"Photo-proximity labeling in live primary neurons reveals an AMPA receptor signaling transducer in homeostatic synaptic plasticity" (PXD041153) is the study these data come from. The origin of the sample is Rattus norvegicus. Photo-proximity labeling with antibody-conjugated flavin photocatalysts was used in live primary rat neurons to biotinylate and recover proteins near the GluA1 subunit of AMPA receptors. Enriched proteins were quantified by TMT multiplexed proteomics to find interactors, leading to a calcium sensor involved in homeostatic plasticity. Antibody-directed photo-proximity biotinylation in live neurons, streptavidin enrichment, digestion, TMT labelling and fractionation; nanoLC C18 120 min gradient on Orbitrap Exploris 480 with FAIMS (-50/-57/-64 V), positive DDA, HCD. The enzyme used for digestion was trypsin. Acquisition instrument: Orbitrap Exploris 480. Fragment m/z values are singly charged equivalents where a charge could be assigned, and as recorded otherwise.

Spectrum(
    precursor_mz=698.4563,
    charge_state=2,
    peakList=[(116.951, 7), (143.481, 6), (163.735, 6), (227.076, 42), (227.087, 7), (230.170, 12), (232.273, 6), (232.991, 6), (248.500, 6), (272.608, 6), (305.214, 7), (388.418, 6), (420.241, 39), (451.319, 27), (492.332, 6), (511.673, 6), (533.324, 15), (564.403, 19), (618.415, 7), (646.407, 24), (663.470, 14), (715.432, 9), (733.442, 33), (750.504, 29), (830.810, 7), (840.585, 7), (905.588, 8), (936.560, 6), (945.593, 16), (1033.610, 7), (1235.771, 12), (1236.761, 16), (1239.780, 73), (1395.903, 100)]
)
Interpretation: (tmtpro)-DLLSVLK(tmtpro)
Est. probability: 99%
Mods: a TMTpro tag on the N-terminus and a TMTpro tag on K7 | Precursor mass error: -1.0 ppm | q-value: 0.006 | Source protein: EF-hand calcium binding domain 3 (Efcab3, A0ABK0L5C7) | Position in protein: 1698-1704 | Species: Rattus norvegicus | Observed mass: 1394.898 Da
Peak assignments:
y1+	451.319
y2+	564.403
y3+	663.470
y4+	750.504
b1+	420.241
b2+	533.324
b3+	646.407
b4+	733.442
b6+	945.593
b4-H2O+	715.432
a3+	618.415
precursor+	1395.903
tag ion	305.214